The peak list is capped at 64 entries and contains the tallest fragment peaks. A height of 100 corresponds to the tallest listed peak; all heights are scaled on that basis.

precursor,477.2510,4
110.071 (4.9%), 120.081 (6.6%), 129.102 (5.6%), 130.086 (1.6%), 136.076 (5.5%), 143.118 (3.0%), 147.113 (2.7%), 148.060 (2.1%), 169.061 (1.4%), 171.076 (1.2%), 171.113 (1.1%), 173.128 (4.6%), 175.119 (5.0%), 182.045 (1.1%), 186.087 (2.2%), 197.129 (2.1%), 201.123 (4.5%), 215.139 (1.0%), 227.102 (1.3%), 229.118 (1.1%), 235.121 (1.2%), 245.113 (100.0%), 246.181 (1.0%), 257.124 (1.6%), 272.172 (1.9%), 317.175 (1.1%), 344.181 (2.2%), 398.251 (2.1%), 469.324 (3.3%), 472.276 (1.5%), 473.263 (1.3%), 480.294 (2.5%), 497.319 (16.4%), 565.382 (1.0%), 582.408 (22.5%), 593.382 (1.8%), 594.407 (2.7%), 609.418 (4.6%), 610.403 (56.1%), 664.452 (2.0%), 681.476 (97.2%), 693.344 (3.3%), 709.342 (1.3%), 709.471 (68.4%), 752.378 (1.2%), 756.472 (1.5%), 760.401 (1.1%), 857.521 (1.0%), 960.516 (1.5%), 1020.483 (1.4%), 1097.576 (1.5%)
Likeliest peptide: GQGIQIDPHSLYDVHVK
Match probability: 90%
Other candidates: none close
Theoretical neutral mass: 1904.9745 Da | Precursor error: +0.2 ppm | Share of listed intensity explained: 6% | Bonds covered: 6 of 16 | Measured neutral mass: 1904.975 Da | Order not fixed by the main ion series: G1-Q2, G3-P8, S10-L11, Y12-H15
Marked peaks: 147.113 [y1 +K], 246.181 [y2 +V], 760.401 [y6], 960.516 [y8 +SL], 1097.576 [y9 +H], 186.087 [b2 +GQ], 129.102 [y1-H2O], 130.086 [y1-NH3], 169.061 [b2-NH3], 110.071 [imm H], 136.076 [imm Y]

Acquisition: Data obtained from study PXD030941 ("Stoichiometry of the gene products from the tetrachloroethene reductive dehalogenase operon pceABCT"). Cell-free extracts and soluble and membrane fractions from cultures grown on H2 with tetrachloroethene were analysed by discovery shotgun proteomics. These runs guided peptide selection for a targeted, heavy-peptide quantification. The protease used was trypsin. Measurements were performed with Orbitrap Exploris 480 as the instrument.